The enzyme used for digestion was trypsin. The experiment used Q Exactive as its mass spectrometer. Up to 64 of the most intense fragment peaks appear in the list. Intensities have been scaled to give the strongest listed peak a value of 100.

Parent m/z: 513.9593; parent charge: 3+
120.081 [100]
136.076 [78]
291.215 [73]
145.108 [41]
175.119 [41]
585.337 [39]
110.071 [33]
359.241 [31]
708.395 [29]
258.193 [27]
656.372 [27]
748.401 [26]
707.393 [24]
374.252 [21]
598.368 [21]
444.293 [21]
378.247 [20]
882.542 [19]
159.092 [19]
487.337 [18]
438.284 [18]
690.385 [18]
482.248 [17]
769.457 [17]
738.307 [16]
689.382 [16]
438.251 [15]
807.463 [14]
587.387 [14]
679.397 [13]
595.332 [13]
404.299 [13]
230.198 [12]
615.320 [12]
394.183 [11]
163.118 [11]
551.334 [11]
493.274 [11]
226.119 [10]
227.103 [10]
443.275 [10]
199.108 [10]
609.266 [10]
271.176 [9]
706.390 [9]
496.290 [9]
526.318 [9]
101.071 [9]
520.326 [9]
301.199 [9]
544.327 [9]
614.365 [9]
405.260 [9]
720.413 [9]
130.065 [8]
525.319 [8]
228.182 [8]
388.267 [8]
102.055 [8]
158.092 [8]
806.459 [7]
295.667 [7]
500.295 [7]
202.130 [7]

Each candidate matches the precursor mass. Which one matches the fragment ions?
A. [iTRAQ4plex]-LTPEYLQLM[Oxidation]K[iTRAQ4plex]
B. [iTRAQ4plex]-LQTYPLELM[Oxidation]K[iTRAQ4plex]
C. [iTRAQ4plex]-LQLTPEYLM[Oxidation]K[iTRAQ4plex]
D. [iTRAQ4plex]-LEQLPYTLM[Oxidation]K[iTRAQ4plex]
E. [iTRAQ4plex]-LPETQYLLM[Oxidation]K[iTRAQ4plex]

A
b and y ions matched: 8 for A, 4 for B, 4 for C, 4 for D and 5 for E.

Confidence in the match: 99%
Peak identities:
mz,ion
136.08,imm(Y)
291.22,y1+
145.11,cleaved tag
585.34,b4+
359.24,b2+
258.19,b1+
748.40,b5+
374.25,y2-CH4SO+
487.34,y3-CH4SO+
438.28,b3-H2O+
438.25,y2+
679.40,y4+
230.20,a1+
551.33,y3+
101.07,imm(Q)
102.06,imm(E)